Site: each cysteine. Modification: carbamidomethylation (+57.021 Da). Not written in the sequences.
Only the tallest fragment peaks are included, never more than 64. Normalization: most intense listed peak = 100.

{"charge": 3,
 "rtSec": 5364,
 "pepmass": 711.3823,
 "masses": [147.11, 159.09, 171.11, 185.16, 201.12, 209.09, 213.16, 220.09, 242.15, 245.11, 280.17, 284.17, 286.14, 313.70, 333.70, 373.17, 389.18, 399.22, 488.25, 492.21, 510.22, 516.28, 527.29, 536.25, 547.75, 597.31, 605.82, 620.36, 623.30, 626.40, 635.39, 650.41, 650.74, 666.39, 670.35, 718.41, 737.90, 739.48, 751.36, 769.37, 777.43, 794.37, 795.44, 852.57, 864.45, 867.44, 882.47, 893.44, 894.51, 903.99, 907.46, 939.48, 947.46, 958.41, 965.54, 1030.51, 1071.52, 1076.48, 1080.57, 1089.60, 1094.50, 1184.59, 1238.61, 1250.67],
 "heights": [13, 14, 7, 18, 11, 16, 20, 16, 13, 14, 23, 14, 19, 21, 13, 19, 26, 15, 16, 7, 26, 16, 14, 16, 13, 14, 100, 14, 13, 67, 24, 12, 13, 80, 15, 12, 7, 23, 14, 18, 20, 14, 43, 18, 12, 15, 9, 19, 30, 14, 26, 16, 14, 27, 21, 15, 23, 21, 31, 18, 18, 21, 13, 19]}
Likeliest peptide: EPVSDLQLGLDAVEPTALHK
Confidence: confident
Competing matches: -
PTMs: none | Elemental formula: C94H154N24O32 | Theoretical neutral mass: 2131.1161 Da | Precursor error: +4.2 ppm | Backbone bonds with an ion: 11 of 19 | Source protein: Inactive histone-lysine N-methyltransferase 2E (KMT2E, Q8IZD2) | Organism: Homo sapiens | Observed mass: 2131.125 Da
Peaks accounted for:
147.11	y1+
209.09	b2-H2O+
284.17	y2+
286.14	internal-GLD
333.70	y6++
399.22	internal-LGLD
510.22	b5-H2O+
623.30	b6-H2O+
666.39	y6+
737.90	y14-NH3++
751.36	b7-H2O+
769.37	b7+
777.43	y7-H2O+
795.44	y7+
864.45	b8-H2O+
894.51	y8+
903.99	y17++
939.48	b9+
965.54	y9+
1080.57	y10+
1250.67	y12+

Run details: Sample species: Homo sapiens. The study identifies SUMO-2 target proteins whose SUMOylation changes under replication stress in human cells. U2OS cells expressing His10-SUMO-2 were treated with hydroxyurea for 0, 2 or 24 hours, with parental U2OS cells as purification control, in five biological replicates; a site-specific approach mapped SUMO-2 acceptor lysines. enzyme=trypsin. Note that fragmentation was by HCD.